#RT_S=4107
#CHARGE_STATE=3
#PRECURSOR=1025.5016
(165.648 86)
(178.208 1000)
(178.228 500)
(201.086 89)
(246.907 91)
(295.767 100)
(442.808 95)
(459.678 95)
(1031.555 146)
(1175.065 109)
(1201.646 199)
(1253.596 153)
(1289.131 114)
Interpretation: EALGQAGVSETDNSSQDALGLSK(gg)LGGQAEK
Certainty: 45%
Not ruled out: EALGQAGVSETDNSSQDALGLSKLGGQAEK(gg), probability 15%; none of these, probability 40%
Positional isomers that this scan does not fully resolve.
Annotation (top candidate): y9 at 1031.555; y11 at 1201.646; y22^2 at 1175.065; b2 at 201.086

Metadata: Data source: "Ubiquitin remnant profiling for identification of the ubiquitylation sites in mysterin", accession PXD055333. Taxon: Homo sapiens. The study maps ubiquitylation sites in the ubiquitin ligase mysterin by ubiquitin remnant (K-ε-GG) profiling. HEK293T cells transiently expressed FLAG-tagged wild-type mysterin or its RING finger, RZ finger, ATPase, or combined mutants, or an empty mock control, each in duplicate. Protease for the digest: trypsin. The mass spectrometer used was Orbitrap Fusion Lumos, with HCD as the fragmentation method.